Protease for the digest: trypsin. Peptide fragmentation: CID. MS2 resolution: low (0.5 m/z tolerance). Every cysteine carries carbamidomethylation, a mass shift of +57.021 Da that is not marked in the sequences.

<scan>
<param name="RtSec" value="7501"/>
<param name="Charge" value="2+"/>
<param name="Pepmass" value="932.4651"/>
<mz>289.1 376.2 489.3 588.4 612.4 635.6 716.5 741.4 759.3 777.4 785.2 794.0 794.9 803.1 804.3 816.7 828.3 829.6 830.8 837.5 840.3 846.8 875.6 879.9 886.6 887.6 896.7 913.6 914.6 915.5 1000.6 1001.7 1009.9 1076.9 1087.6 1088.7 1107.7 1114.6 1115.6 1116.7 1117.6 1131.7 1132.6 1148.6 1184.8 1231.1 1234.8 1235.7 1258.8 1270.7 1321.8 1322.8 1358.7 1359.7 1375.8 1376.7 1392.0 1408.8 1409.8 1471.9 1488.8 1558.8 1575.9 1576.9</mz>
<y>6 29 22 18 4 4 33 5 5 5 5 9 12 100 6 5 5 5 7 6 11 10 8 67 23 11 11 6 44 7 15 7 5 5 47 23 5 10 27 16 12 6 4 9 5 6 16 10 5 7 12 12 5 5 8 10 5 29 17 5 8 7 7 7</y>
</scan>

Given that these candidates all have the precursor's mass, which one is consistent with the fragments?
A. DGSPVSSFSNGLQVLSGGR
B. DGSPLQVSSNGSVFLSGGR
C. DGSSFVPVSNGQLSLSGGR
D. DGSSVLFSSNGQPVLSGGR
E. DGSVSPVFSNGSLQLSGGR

A fits best.

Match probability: 99%
Assigned peaks: 803.1 y16(2+); 1087.6 y11; 716.5 y7; 376.2 y4; 1408.8 y14; 886.6 y9; 1088.7 y11 M+1; 489.3 y5; 588.4 y6; 1409.8 y14 M+1; 1234.8 y12; 1000.6 y10; 1322.8 y13 M+1; 1321.8 y13; 887.6 y9 M+1; 846.8 y17(2+); 1235.7 y12 M+1; 794.0 y16-18(2+); 1148.6 b12; 1375.8 b14; 1488.8 b15; 1575.9 b16; 1001.7 y10 M+1; 1558.8 b16-17; 1576.9 b16 M+1; 837.5 y17-18(2+); 289.1 y3; 1131.7 b12-17; 759.3 b8-18; 1358.7 b14-17; 777.4 b8; 1359.7 b14-17 M+1; 1471.9 b15-17; 829.6 y8; 1132.6 b12-17 M+1; 612.4 b7-18